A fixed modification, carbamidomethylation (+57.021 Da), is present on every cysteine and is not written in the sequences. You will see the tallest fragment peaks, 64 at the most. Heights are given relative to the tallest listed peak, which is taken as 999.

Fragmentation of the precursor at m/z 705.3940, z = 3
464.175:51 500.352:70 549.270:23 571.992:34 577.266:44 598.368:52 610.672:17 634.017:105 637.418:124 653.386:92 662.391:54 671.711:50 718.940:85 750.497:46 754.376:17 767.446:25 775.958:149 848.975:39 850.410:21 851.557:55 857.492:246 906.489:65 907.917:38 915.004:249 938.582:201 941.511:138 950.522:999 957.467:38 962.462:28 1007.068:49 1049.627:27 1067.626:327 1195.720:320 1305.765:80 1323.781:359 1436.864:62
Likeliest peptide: TLADYNIQKESTLHLVLR (50%) / TLADYNIQKESTLHLVIR (50%)
I/L variants: identical fragment masses.
Precursor neutral mass: 2113.160 Da
Ions assigned (best match): 598.368 y10²⁺; 634.017 y16³⁺; 637.418 y5; 653.386 y11-H2O²⁺; 662.391 y11²⁺; 671.711 y17³⁺; 718.940 y12²⁺; 750.497 y6; 767.446 y13-NH3²⁺; 775.958 y13²⁺; 848.975 y14-NH3²⁺; 851.557 y7; 857.492 y14²⁺; 906.489 y15-NH3²⁺; 915.004 y15²⁺; 938.582 y8; 941.511 y16-H2O²⁺; 950.522 y16²⁺; 1007.068 y17²⁺; 1067.626 y9; 1195.720 y10; 1305.765 y11-H2O; 1323.781 y11; 1436.864 y12

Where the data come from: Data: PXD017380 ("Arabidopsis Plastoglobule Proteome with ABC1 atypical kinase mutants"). The sample was taken from Arabidopsis thaliana. Sample conditions: strain: Col-0; time: 2.5 weeks growth; medium: soil, 16 hour photoperiod. Proteolysis was carried out with trypsin. These spectra were measured on Q Exactive.